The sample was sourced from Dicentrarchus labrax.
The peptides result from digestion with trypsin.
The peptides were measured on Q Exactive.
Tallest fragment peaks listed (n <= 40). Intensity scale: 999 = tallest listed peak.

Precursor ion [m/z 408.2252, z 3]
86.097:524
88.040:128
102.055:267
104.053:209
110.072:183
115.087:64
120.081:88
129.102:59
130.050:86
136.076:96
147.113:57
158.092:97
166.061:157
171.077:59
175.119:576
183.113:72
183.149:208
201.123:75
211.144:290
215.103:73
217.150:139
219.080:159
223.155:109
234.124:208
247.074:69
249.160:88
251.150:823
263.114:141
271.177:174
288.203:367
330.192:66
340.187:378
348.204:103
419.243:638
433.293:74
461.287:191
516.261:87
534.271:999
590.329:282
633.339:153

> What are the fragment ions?
* 175.119 = y(1) +R
* 288.203 = y(2) +L
* 419.243 = y(3) +M
* 534.271 = y(4) +D
* 633.339 = y(5) +V
* 251.150 = b(2) +LH
* 348.204 = b(3) +P
* 461.287 = b(4) +L
* 590.329 = b(5) +E
* 158.092 = y(1)-NH3
* 271.177 = y(2)-NH3
* 516.261 = y(4)-H2O
* 330.192 = b(3)-H2O
* 223.155 = a(2)
* 433.293 = a(4)
* 183.149 = internal PL-CO
* 211.144 = internal PL
* 215.103 = internal VD
* 219.080 = internal DM-CO
* 247.074 = internal DM
* 340.187 = internal PLE
* 86.097 = imm. L/I
* 88.040 = imm. D
* 102.055 = imm. E
* 104.053 = imm. M
* 110.072 = imm. H

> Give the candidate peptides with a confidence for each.
LHPLEVDMLR
ID confidence: very strong
Lower-ranked matches: none found

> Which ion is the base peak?
The m/z 534.271 peak is y(4), meaning the last 4 residues (DMLR), charge 1+.